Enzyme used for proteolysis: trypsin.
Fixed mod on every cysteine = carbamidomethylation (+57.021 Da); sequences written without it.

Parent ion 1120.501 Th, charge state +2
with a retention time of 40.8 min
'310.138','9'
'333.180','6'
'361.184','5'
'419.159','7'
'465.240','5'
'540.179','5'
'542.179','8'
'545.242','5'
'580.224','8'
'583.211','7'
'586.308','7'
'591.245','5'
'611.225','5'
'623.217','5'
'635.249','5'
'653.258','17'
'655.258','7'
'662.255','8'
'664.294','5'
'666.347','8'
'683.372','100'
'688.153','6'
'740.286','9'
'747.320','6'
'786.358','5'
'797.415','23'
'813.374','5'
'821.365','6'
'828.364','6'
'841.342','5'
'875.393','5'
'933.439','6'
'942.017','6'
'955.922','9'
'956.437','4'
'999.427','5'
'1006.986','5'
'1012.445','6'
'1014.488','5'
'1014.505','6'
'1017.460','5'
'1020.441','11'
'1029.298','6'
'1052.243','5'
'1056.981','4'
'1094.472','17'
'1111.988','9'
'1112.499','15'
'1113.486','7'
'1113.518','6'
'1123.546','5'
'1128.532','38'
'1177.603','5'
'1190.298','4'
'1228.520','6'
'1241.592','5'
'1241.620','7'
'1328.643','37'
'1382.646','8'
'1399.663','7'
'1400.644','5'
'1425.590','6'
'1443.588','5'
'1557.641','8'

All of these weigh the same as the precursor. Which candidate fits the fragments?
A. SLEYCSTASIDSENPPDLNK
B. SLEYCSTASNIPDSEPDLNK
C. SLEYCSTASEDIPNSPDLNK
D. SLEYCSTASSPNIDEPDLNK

The peptide is SLEYCSTASIDSENPPDLNK (A).

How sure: 99%
Marked peaks: 586.308 = y5, 683.372 = y6, 797.415 = y7, 1128.532 = y10, 1241.592 = y11, 1328.643 = y12, 1399.663 = y13, 955.922 = y17++, 1020.441 = y18++, 653.258 = b5, 740.286 = b6, 841.342 = b7, 999.427 = b9, 1112.499 = b10, 1443.588 = b13, 1557.641 = b14, 666.347 = y6-NH3, 1382.646 = y13-NH3, 635.249 = b5-H2O, 1094.472 = b10-H2O, 1425.590 = b13-H2O, 1111.988 = prec-NH3++, 310.138 = int PPD, 540.179 = int EYCS